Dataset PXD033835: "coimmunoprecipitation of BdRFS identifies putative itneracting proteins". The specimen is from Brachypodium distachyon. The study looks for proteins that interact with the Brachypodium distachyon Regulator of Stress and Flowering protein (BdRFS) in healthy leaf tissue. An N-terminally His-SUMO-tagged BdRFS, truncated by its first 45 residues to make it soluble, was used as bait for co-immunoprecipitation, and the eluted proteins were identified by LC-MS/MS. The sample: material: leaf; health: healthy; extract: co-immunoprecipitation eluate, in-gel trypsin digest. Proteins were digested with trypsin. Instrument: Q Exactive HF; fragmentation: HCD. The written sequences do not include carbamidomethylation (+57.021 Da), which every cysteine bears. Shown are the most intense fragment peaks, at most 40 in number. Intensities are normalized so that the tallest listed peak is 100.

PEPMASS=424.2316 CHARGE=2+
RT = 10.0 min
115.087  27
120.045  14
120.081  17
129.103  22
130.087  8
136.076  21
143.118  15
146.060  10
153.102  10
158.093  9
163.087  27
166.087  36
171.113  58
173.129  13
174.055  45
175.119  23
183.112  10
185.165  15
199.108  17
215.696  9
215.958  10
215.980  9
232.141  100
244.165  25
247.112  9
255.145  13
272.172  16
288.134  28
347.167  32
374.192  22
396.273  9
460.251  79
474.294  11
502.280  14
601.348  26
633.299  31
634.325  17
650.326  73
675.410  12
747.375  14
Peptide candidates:
1. VM[Oxidation]VVMPR (prob. 0.90)
Modifications: oxidation on M2
Molecular formula: C36H66N10O9S2
Monoisotopic mass: 846.4456 Da
Explained intensity: 12%
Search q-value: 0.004
Source protein: Starch synthase, chloroplastic/amyloplastic (LOC100826095, I1H0T2)
Location: 184-190
Order taken from the database: V1-M2, V4-M5
Fragment annotation:
115.087  27 "unknown"
120.045  14 "unknown"
120.081  17 "unknown"
129.103  22 "unknown"
130.087  8 "unknown"
136.076  21 "unknown"
143.118  15 "unknown"
146.060  10 "unknown"
153.102  10 "unknown"
158.093  9 "y1-NH3"
163.087  27 "unknown"
166.087  36 "unknown"
171.113  58 "unknown"
173.129  13 "unknown"
174.055  45 "unknown"
175.119  23 "y1"
183.112  10 "b2-CH4SO"
185.165  15 "unknown"
199.108  17 "unknown"
215.696  9 "unknown"
215.958  10 "unknown"
215.980  9 "unknown"
232.141  100 "unknown"
244.165  25 "unknown"
247.112  9 "b2"
255.145  13 "y2-NH3"
272.172  16 "y2"
288.134  28 "unknown"
347.167  32 "unknown"
374.192  22 "unknown"
396.273  9 "unknown"
460.251  79 "unknown"
474.294  11 "unknown"
502.280  14 "y4"
601.348  26 "y5"
633.299  31 "unknown"
634.325  17 "unknown"
650.326  73 "unknown"
675.410  12 "unknown"
747.375  14 "unknown"